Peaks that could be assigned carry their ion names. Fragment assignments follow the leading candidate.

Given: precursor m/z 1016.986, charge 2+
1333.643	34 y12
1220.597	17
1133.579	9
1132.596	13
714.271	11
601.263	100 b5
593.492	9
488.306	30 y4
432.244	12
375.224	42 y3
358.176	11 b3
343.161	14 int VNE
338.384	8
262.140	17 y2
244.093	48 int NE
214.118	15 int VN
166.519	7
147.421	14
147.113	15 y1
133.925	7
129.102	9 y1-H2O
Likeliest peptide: [Gln->pyro-Glu]-QFVNEVNSGQEC[Carbamidomethyl]GIILDK 0.90
Modifications: cyclisation to pyroglutamate on the N-terminus and carbamidomethylation on C12

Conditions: Species in the dataset: Spodoptera frugiperda and Trichoplusia ni. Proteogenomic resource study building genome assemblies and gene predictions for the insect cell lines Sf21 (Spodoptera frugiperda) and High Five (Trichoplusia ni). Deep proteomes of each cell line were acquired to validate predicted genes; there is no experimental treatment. Digestion: trypsin. These are deconvoluted peaks, so an ion of higher charge, the precursor included, can appear at its 1+ m/z.